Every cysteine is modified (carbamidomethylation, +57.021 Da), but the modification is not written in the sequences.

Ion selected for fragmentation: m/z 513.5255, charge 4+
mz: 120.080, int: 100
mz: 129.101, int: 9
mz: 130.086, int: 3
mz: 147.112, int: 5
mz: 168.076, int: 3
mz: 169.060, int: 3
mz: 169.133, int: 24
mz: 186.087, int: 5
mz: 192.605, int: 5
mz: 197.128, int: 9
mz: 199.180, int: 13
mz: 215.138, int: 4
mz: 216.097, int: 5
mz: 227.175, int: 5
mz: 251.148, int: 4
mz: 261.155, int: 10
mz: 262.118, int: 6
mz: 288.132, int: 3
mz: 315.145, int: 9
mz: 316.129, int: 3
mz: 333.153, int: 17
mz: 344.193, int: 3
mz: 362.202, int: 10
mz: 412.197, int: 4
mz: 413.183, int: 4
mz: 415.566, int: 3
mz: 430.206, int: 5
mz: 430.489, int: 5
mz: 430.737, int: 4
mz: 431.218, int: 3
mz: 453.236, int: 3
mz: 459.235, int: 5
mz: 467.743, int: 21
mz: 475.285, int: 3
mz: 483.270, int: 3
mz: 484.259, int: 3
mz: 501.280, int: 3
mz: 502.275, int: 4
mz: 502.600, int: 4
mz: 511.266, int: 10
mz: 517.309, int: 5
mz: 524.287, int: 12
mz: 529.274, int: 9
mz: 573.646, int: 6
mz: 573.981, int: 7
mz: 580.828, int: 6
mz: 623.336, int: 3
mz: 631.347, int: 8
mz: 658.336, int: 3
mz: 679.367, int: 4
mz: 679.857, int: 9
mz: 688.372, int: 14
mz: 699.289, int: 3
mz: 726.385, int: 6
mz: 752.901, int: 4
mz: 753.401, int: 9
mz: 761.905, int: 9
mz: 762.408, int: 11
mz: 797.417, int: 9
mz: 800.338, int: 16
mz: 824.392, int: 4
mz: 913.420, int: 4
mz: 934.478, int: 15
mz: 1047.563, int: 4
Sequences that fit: {"QGFPVFNTLIHANHITNK": "99%"}
Modifications: none
Formula: C94H143N27O25
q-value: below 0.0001
Protein: DNA replication licensing factor MCM2 (mcm-2, Q9XXI9)
Organism: Caenorhabditis elegans
Fragment ions: immonium F 120.08, y1-H2O 129.10, y1-NH3 130.09, y1 147.11, b2-H2O 168.08, b2-NH3 169.06, internal PV-CO 169.13, b2 186.09, internal PV 197.13, internal LI-CO 199.18, internal TL 215.14, internal NT 216.10, internal LI 227.18, internal IH 251.15, y2 261.16, internal FN 262.12, b3-H2O 315.15, b3-NH3 316.13, b3 333.15, y3-H2O 344.19, y3 362.20, b4-H2O 412.20, b4-NH3 413.18, b4 430.21, y15++++ 430.49, y15++++ M+1 430.74, y8-NH3++ 459.24, y8++ 467.74, y4 475.29, a5 501.28, b5-H2O 511.27, y9++ 524.29, b5 529.27, y15+++ 573.65, y15+++ M+1 573.98, y10++ 580.83, y11++ 631.35, b6-H2O 658.34, y12-H2O++ 679.37, y12-NH3++ 679.86, y12++ 688.37, y6 726.39, y13-H2O++ 752.90, y13++ 761.91, y13++ M+1 762.41, y7 797.42, y8 934.48, y9 1047.56

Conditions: Taxon: Caenorhabditis elegans. Experimental condition: material: embryos; treatment: heat stress (26 °C); extract: GFP-Trap immunoprecipitation. Protease used: trypsin. Data were collected with HCD fragmentation on Orbitrap Exploris 480.